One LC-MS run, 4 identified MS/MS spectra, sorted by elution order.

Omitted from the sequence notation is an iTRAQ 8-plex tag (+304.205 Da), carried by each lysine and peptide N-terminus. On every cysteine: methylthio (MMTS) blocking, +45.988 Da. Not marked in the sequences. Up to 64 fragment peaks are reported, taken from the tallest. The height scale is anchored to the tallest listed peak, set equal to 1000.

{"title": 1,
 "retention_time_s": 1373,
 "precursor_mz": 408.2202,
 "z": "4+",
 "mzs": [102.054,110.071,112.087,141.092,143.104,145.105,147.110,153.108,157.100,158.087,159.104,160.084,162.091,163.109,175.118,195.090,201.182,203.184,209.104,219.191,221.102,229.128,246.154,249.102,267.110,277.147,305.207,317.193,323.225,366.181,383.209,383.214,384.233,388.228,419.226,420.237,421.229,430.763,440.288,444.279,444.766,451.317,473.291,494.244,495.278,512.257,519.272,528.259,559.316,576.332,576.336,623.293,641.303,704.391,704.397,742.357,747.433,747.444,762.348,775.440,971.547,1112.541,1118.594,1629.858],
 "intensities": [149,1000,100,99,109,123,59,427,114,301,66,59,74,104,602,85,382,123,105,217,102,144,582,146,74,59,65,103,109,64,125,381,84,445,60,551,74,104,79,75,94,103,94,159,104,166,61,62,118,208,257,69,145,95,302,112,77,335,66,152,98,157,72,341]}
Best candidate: RDQALTEEHAR - near certain, 99%
Elemental formula: C60[13C]7H112N23[15N]O23; Precursor mass error: -1.3 ppm
Fragment assignments: {"102.054": "imm. E", "110.071": "imm. H", "112.087": "imm. R-17", "175.118": "y1", "209.104": "internal-HA", "229.128": "y2-17", "246.154": "y2", "267.110": "internal-EH", "383.214": "y3", "388.228": "b4^2+", "444.766": "b5^2+", "494.244": "y4-18", "495.278": "b6^2+", "512.257": "y4", "559.316": "b2-17", "576.336": "b2", "623.293": "y5-18", "641.303": "y5", "704.397": "b3", "742.357": "y6", "747.444": "a4", "775.440": "b4", "971.547": "b6-18", "1118.594": "b7", "1629.858": "prec"}

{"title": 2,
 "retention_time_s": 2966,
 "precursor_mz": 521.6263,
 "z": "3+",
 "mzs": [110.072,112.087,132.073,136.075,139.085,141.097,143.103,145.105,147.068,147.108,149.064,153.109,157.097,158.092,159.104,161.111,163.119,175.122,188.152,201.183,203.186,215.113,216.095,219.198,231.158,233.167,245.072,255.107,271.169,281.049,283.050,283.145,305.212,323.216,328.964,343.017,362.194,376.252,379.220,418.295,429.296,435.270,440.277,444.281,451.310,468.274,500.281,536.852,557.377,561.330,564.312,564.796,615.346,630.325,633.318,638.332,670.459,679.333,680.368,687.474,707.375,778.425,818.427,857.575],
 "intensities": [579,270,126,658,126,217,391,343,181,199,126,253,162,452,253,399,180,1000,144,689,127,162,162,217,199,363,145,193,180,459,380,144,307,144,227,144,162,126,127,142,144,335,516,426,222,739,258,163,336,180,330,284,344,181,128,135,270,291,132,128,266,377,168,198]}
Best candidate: YFIRDEFLR - near certain, 99%
Elemental formula: C67[13C]7H111N18[15N]O18; Precursor mass error: +0.7 ppm
Fragment assignments: {"112.087": "imm. R-17", "136.075": "imm. Y", "158.092": "y1-17", "175.122": "y1", "305.212": "intact tag", "435.270": "y3", "440.277": "a1", "468.274": "b1", "500.281": "b5^2+", "564.312": "y4", "564.796": "b6^2+", "615.346": "b2", "638.332": "b7^2+", "679.333": "y5", "818.427": "y6-17"}

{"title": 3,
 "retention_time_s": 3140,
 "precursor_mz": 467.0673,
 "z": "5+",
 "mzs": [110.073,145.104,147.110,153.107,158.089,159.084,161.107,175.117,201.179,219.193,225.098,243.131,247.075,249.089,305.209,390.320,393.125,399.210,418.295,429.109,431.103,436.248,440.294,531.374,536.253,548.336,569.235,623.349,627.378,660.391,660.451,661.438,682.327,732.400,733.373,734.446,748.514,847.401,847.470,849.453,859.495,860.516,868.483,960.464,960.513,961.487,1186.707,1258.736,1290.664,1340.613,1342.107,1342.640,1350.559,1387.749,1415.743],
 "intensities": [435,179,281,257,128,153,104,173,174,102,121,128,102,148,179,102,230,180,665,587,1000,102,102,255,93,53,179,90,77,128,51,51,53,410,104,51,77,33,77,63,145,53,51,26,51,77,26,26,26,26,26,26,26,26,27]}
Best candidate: LLEAQIATGGIIDPVHSHR - very likely, 90%
Elemental formula: C96[13C]7H171N30[15N]O30; Precursor mass error: -0.5 ppm
Fragment assignments: {"110.073": "imm. H", "158.089": "y1-17", "175.117": "y1", "305.209": "intact tag", "399.210": "y3", "418.295": "b1", "531.374": "b2", "732.400": "y6", "847.401": "y7", "960.513": "y8", "1258.736": "b10"}

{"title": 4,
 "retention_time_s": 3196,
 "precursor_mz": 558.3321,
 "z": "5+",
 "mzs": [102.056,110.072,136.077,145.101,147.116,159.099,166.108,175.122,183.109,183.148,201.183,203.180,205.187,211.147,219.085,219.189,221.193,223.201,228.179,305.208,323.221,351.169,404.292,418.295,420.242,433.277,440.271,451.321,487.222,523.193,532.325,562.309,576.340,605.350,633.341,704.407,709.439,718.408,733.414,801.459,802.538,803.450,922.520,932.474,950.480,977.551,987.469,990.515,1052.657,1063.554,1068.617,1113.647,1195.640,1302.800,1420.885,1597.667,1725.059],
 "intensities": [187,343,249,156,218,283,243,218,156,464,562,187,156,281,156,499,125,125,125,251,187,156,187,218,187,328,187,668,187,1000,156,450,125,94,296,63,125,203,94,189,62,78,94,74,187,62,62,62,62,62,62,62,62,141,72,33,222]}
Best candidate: QEAVSMIPPLLLNVRPHHK - very likely, 90%
Elemental formula: C112[13C]14H211N35[15N]2O31S; Precursor mass error: +1.4 ppm
Fragment assignments: {"102.056": "imm. E", "110.072": "imm. H", "433.277": "b1", "451.321": "y1", "562.309": "b2", "605.350": "a3", "633.341": "b3", "709.439": "y9^2+", "932.474": "b6-18", "950.480": "b6", "1113.647": "y17^2+", "1725.059": "y12"}

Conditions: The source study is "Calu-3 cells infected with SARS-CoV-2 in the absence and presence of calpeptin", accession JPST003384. Taxon: Homo sapiens. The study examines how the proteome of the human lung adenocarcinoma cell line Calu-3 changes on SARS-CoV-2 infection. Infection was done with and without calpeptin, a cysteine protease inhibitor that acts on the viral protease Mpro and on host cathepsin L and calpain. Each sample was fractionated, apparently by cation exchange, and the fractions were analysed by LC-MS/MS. Digestion was done with trypsin. Note that the instrument was TripleTOF 5600.